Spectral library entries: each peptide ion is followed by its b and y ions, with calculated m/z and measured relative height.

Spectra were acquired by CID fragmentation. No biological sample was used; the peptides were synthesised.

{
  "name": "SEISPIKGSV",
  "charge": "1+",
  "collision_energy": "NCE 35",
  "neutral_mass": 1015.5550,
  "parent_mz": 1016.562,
  "peaks": [[330.166,20,"b3"],[390.235,450,"y4"],[417.198,60,"b4"],[503.319,30,"y5"],[514.251,120,"b5"],[600.372,999,"y6"],[627.335,310,"b6"],[687.404,480,"y7"],[755.430,220,"b7"],[800.488,420,"y8"],[812.451,529,"b8"],[899.483,699,"b9"]]
}

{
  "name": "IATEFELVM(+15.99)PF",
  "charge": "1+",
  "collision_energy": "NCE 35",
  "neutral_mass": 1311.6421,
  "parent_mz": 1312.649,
  "peaks": [[691.330,60,"b6"],[751.370,10,"y6"],[804.414,60,"b7"],[898.438,10,"y7"],[903.482,310,"b8"],[1050.518,999,"b9"],[1147.570,30,"b10"]]
}

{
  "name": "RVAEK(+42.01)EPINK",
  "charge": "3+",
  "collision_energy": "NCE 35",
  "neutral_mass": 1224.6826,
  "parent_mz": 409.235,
  "peaks": [[128.592,20,"b2(2+)"],[147.113,30,"y1"],[228.632,20,"b4(2+)"],[236.150,300,"y4(2+)"],[256.177,40,"b2"],[261.156,70,"y2"],[313.685,539,"b5(2+)"],[327.214,80,"b3"],[374.240,30,"y3"],[378.206,999,"b6(2+)"],[385.724,80,"y6(2+)"],[426.732,40,"b7(2+)"],[450.245,20,"y7(2+)"],[456.257,120,"b4"],[471.293,889,"y4"],[483.274,80,"b8(2+)"],[535.298,10,"y9(2+)"],[540.296,60,"b9(2+)"],[600.335,280,"y5"],[626.362,120,"b5"],[755.405,130,"b6"]]
}

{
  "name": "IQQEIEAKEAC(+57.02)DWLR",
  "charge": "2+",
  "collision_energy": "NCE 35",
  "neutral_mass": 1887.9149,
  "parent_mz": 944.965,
  "peaks": [[288.203,10,"y2"],[370.208,60,"b3"],[470.759,20,"b8(2+)"],[474.282,719,"y3"],[475.213,110,"y7(2+)"],[499.251,190,"b4"],[539.261,30,"y8(2+)"],[570.798,20,"b10(2+)"],[574.779,40,"y9(2+)"],[589.309,110,"y4"],[612.335,90,"b5"],[639.301,40,"y10(2+)"],[650.814,10,"b11(2+)"],[695.843,60,"y11(2+)"],[708.327,20,"b12(2+)"],[741.378,130,"b6"],[749.340,340,"y5"],[760.364,170,"y12(2+)"],[801.367,30,"b13(2+)"],[812.415,240,"b7"],[820.377,849,"y6"],[824.393,589,"y13(2+)"],[857.909,40,"b14(2+)"],[888.423,230,"y14(2+)"],[949.420,260,"y7"],[1069.552,280,"b9"],[1077.515,669,"y8"],[1140.589,120,"b10"],[1148.552,999,"y9"],[1277.594,939,"y10"],[1300.620,50,"b11"],[1390.678,450,"y11"],[1415.647,519,"b12"],[1519.721,190,"y12"],[1601.726,30,"b13"],[1647.780,140,"y13"],[1714.811,80,"b14"]]
}

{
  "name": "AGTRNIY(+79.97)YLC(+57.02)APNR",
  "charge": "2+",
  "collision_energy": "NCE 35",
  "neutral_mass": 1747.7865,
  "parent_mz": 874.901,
  "peaks": [[289.162,10,"y2"],[386.215,509,"y3"],[428.689,20,"b7(2+)"],[457.252,350,"y4"],[500.258,140,"b5"],[566.763,10,"b9(2+)"],[613.342,120,"b6"],[617.282,390,"y5"],[682.297,10,"y10(2+)"],[730.366,280,"y6"],[730.823,40,"b12(2+)"],[760.347,200,"y11(2+)"],[787.845,30,"b13(2+)"],[810.871,919,"y12(2+)"],[839.382,190,"y13(2+)"],[856.371,999,"b7"],[893.430,270,"y7"],[1019.435,150,"b8"],[1132.519,310,"b9"],[1136.459,290,"y8"],[1249.544,260,"y9"],[1292.549,240,"b10"],[1363.586,919,"y10"],[1460.639,10,"b12"],[1574.682,80,"b13"]]
}

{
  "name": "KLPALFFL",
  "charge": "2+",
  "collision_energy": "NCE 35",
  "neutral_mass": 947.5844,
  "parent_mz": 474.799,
  "peaks": [[242.186,180,"b2"],[279.170,549,"y2"],[335.718,40,"b6(2+)"],[339.239,20,"b3"],[409.252,400,"b7(2+)"],[410.276,70,"b4"],[426.239,769,"y3"],[523.360,999,"b5"],[539.323,70,"y4"],[610.360,40,"y5"],[670.429,799,"b6"],[707.413,430,"y6"],[817.497,519,"b7"]]
}

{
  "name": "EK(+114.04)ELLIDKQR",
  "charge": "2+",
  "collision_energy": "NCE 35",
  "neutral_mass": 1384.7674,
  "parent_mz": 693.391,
  "peaks": [[303.178,130,"y2"],[372.188,130,"b2"],[420.745,10,"b6(2+)"],[431.272,999,"y3"],[501.230,150,"b3"],[507.801,60,"y8(2+)"],[542.306,10,"b8(2+)"],[546.299,889,"y4"],[606.335,20,"b9(2+)"],[614.314,60,"b4"],[628.870,350,"y9(2+)"],[659.383,749,"y5"],[727.398,100,"b5"],[772.468,589,"y6"],[840.483,130,"b6"],[885.552,450,"y7"],[955.509,260,"b7"],[1014.594,490,"y8"],[1083.604,30,"b8"],[1211.663,40,"b9"]]
}

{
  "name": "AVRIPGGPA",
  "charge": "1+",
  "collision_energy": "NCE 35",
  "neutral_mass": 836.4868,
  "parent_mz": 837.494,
  "peaks": [[244.129,40,"y3"],[301.151,30,"y4"],[327.214,629,"b3"],[398.203,989,"y5"],[440.298,410,"b4"],[511.287,240,"y6"],[594.372,110,"b6"],[651.394,240,"b7"],[667.389,220,"y7"],[748.446,350,"b8"],[766.457,999,"y8"]]
}

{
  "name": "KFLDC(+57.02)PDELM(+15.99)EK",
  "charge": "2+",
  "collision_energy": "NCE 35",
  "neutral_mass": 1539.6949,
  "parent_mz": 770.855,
  "peaks": [[276.171,80,"b2"],[389.255,100,"b3"],[390.676,20,"y6(2+)"],[423.191,70,"y3"],[503.221,20,"b8(2+)"],[504.282,679,"b4"],[519.218,30,"y8(2+)"],[536.275,160,"y4"],[576.731,10,"y9(2+)"],[633.281,30,"b10(2+)"],[664.312,180,"b5"],[665.317,410,"y5"],[697.802,30,"b11(2+)"],[706.807,180,"y11(2+)"],[780.344,40,"y6"],[876.392,380,"b7"],[877.397,639,"y7"],[1005.435,170,"b8"],[1037.428,999,"y8"],[1118.519,140,"b9"],[1152.455,350,"y9"],[1265.554,380,"b10"],[1394.597,100,"b11"],[1412.607,260,"y11"]]
}